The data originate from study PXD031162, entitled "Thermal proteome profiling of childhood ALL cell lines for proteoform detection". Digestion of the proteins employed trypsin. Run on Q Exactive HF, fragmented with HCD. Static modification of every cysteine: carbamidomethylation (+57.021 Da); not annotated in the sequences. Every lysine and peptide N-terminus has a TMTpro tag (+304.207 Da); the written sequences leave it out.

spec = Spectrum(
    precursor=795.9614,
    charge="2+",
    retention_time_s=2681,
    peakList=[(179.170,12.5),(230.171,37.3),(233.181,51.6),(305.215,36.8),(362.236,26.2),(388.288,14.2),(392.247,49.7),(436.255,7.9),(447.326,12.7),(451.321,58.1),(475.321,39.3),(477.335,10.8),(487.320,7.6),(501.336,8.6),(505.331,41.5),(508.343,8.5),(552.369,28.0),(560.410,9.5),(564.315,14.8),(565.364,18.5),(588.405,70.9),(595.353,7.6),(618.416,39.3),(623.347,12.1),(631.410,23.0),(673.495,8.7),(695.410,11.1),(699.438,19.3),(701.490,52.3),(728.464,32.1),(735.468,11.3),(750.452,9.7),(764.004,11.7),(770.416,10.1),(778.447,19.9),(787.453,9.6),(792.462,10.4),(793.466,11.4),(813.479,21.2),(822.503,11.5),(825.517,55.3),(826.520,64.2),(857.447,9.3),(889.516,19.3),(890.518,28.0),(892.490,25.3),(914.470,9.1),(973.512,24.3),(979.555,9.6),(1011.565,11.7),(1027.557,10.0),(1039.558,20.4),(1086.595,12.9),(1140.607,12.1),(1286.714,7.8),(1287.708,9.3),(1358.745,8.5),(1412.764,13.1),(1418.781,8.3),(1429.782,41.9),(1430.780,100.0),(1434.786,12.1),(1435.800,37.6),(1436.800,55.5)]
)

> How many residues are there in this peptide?
8 residues long.

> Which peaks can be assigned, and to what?
y1	451.321
y2	552.369
y3	699.438
y4	813.479
y5	973.512
y6	1086.595
b1	392.247
b2	505.331
b3	618.416
b4	778.447
b5	892.490
b6	1039.558
b7	1140.607
b2-H2O	487.320
a2	477.335
a4	750.452
a6	1011.565
prec-NH3²⁺	787.453
tag ion	305.215

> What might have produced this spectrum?
SLLCNFTK (confident)

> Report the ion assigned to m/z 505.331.
m/z 505.331: b2, the first 2 residues (SL), charge 1+.

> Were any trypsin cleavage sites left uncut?
Missed cleavages: none.